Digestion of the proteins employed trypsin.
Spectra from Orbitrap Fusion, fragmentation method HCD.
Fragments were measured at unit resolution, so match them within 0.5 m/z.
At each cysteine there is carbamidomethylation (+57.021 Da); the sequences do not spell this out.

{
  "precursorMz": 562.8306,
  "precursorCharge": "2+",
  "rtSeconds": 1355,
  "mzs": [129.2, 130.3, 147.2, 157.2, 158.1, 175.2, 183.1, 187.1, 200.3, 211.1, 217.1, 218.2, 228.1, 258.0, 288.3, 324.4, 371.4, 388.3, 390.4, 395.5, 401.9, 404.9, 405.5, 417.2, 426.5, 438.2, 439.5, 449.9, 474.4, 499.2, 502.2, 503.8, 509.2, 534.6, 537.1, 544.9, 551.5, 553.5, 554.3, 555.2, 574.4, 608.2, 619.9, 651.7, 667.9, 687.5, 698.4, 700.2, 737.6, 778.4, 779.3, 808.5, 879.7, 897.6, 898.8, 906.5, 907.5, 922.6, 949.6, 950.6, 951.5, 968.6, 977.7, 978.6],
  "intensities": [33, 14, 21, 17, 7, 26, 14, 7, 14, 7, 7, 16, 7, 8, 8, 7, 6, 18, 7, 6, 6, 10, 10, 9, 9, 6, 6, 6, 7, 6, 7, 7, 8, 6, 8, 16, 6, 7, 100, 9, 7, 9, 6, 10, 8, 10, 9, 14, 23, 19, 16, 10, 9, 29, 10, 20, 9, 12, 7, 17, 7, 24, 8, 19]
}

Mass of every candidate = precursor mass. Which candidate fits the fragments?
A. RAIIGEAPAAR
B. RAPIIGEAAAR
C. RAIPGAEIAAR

Answer: B
Matched fragment ions of the b and y series: 8 for A, 15 for B and 10 for C.

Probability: 99%
Annotated peaks: a1 129.2, y1-H2O 157.2, y1 175.2, a2 200.3, b2-NH3 211.1, y4 388.3, b8^2+ 404.9, b4 438.2, b5 551.5, y6 574.4, y7 687.5, b7 737.6, b8 808.5, y9 897.6, y9 isotope 898.8, a10 922.6, b10 950.6, y10 968.6